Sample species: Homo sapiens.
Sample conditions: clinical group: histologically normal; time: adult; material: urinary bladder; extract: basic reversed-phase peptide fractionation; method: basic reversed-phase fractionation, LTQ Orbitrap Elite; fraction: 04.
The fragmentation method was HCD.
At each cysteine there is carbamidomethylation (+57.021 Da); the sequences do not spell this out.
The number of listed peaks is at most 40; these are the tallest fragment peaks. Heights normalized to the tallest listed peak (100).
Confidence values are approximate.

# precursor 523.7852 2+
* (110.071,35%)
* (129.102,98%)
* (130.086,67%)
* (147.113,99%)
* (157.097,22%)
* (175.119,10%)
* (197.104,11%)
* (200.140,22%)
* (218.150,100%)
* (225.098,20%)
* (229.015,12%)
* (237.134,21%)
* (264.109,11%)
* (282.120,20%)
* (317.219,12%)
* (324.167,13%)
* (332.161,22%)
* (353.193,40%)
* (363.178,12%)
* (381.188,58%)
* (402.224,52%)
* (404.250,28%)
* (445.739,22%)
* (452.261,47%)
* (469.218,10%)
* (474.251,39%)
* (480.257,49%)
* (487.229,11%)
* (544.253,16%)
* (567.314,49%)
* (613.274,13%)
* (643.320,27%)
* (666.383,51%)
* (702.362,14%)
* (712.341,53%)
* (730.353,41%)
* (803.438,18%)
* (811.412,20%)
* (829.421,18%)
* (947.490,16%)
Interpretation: VGSHVYSVAK
ID confidence: 0.99
Could also be: nothing close
Elemental formula: C47H75N13O14; Calculated mass: 1045.5556 Da; Error: +0.2 ppm; Organism: Homo sapiens; Measured neutral mass: 1045.556 Da; Residues the ladder does not order: none
Assigned peaks: 110.07 is Imm-H, 129.10 is a2, 130.09 is y1-NH3, 147.11 is y1, 157.10 is b2, 197.10 is internal-SH-CO, 200.14 is y2-H2O, 218.15 is y2, 225.10 is internal-SH, 237.13 is internal-HV, 264.11 is internal-GSH-H2O, 282.12 is internal-GSH, 317.22 is y3, 324.17 is internal-SHV, 353.19 is a4, 363.18 is b4-H2O, 381.19 is b4, 402.22 is y7++, 404.25 is y4, 445.74 is y8++, 452.26 is a5, 474.25 is y9++, 480.26 is b5, 487.23 is internal-SHVY, 567.31 is y5, 643.32 is b6, 666.38 is y6, 712.34 is b7-H2O, 730.35 is b7, 803.44 is y7, 811.41 is b8-H2O, 829.42 is b8, 947.49 is y9